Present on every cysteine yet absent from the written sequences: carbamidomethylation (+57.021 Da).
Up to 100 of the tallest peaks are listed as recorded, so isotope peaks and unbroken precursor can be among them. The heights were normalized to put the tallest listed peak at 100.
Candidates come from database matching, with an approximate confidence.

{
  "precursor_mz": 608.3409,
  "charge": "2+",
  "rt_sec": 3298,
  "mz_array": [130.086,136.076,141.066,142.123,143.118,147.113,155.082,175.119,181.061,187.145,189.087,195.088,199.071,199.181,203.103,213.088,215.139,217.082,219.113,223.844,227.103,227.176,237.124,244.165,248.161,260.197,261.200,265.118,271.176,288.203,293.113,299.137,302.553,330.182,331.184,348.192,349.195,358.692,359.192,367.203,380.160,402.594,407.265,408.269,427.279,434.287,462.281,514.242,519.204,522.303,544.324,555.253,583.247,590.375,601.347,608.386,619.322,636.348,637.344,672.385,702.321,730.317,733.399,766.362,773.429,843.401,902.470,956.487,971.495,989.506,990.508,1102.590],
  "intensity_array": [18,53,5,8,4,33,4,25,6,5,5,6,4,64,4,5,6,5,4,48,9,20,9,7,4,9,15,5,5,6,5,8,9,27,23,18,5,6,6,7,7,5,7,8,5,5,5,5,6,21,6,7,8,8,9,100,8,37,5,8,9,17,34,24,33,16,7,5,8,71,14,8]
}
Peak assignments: 147.113 y1, 260.197 y2, 407.265 y3, 544.324 y4, 601.347 y5, 672.385 y6, 773.429 y7, 902.470 y8, 989.506 y9, 1102.590 y10, 227.176 b2, 956.487 b9, 130.086 y1-NH3, 971.495 y9-H2O, 199.181 a2, 990.508 y9 iso1
Match: ILSETAGHFLK
Estimated probability: 99%
Modified residues: none | Explained intensity: 31% | Measured neutral mass: 1214.667 Da

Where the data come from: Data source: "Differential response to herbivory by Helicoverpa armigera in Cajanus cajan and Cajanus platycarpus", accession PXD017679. The sample material stems from Cajanus cajan. The protein sample was treated with trypsin for digestion. Measurements were performed with Q Exactive HF as the instrument.